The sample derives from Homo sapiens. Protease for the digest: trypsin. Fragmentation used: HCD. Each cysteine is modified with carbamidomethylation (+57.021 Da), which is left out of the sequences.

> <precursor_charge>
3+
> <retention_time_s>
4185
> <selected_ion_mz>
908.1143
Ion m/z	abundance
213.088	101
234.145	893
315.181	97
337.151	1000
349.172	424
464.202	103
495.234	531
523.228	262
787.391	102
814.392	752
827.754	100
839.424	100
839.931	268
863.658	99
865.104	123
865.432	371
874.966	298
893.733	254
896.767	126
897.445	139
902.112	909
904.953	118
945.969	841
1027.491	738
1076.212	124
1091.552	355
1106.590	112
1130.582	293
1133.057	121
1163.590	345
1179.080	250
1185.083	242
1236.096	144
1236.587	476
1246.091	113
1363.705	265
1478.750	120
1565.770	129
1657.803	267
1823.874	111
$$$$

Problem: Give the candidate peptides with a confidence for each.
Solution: EPQWKYPDISDSISTERILDDSK (99%)

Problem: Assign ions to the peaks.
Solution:
m/z 213.088: internal PD
m/z 234.145: y_2
m/z 315.181: internal WK
m/z 337.151: b_3-H2O
m/z 349.172: y_3
m/z 464.202: y_4
m/z 523.228: b_4-H2O
m/z 814.392: b_6-H2O
m/z 839.931: y_15++
m/z 865.104: y_22+++
m/z 865.432: y_22+++ isotope
m/z 897.445: y_16++
m/z 902.112: parent-H2O+++
m/z 945.969: y_17++
m/z 1027.491: y_18++
m/z 1091.552: y_19++
m/z 1163.590: y_10
m/z 1179.080: b_20-NH3++
m/z 1236.096: b_21-H2O++
m/z 1236.587: b_21-NH3++
m/z 1363.705: y_12
m/z 1478.750: y_13
m/z 1565.770: y_14